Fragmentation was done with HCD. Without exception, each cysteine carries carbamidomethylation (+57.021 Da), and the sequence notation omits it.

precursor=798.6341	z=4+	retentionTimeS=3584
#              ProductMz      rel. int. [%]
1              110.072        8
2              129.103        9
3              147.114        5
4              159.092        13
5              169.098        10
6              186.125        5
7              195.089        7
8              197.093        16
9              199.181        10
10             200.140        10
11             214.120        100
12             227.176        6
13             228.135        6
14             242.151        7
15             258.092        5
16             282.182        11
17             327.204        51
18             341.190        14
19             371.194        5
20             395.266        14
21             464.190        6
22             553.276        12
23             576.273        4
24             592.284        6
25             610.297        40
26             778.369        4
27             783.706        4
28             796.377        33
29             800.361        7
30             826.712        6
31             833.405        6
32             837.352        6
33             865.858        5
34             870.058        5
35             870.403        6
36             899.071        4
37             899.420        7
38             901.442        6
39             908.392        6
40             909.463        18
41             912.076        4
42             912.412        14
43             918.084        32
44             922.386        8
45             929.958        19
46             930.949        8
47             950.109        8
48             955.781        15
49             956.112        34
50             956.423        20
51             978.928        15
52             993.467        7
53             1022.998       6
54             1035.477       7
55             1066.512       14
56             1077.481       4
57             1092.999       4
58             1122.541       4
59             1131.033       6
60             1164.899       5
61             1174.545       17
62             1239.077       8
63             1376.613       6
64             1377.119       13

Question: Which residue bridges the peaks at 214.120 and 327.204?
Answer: The gap comes to 113.084. The residue that fits is leucine or isoleucine (L/I), residue mass 113.084.

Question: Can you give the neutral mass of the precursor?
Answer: 3190.507 Da, found by subtracting 1.00728 from the m/z and multiplying the difference by 4.

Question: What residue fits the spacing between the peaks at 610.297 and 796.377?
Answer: With a residue mass of 186.079, tryptophan (W) matches the gap of 186.080.

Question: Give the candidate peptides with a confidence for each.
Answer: VNLLGSMESESWGHRGEENGLLWGPDGHK
Certainty: 0.99

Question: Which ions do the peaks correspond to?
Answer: imm. H (110.072); y1-18 (129.103); y1 (147.114); imm. W (159.092); a2 (186.125); internal-GH (195.089); b2-17 (197.093); internal-LL-28 (199.181); internal-NL-28 (200.140); b2 (214.120); internal-LL (227.176); internal-NL (228.135); b3 (327.204); y3 (341.190); y5 (553.276); y6-18 (592.284); y6 (610.297); y7-18 (778.369); y7 (796.377); b15-18^2 (833.405); y23^3 (870.058); y24^3 (899.071); y16^2 (901.442); y8 (909.463); y25^3 (918.084); y17^2 (929.958); y26^3 (955.781); y26^3 M+1 (956.112); y27^3 (993.467); y18^2 (1022.998); y19^2 (1066.512); y20^2 (1131.033); y21^2 (1174.545); y22^2 (1239.077); y25^2 (1376.613); y25^2 M+1 (1377.119)

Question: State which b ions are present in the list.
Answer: b2 and b3.

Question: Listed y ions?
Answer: y1, y3, y5, y6, y7, y8, y16, y17, y18, y19, y20, y21, y22, y23, y24, y25, y26 and y27.